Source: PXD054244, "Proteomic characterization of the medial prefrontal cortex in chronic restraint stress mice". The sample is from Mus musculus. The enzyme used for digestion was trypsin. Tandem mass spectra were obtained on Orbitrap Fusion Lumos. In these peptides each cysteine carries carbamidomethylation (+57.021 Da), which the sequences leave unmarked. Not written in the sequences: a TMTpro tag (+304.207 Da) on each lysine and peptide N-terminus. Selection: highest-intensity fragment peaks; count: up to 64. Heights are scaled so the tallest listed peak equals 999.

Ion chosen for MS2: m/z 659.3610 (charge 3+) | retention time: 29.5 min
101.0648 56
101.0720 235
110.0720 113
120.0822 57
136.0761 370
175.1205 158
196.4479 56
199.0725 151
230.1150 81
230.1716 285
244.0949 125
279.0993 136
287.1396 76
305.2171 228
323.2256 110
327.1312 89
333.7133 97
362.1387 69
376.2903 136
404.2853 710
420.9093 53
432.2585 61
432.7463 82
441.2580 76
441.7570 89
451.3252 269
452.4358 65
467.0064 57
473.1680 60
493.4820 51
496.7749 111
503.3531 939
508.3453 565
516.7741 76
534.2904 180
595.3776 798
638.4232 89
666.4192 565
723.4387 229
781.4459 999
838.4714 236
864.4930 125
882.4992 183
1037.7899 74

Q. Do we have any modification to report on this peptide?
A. Negative.

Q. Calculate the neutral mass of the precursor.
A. 1975.061 Da, from (m/z − 1.00728) × 3.

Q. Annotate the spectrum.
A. 451.3252 = y1, 508.3453 = y2, 595.3776 = y3, 333.7133 = y4^2, 723.4387 = y5, 838.4714 = y6, 404.2853 = b1, 503.3531 = b2, 666.4192 = b3, 781.4459 = b4, 882.4992 = b5, 864.4930 = b5-H2O, 376.2903 = a1, 638.4232 = a3, 230.1150 = internal TQ, 244.0949 = internal GAD, 279.0993 = internal YD, 287.1396 = internal TQG, 101.0720 = imm Q, 136.0761 = imm Y, 305.2171 = cleaved tag

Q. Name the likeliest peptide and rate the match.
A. VVYDTQGADGASGK, probability 0.99

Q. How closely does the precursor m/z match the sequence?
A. The error is +5.3 ppm relative to the theoretical m/z of 659.3575.

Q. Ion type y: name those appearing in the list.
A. y1, y2, y3, y4, y5 and y6.

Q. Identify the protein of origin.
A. Ras-related protein Rab-27B (Rab27b, Q99P58), residues 51 to 64.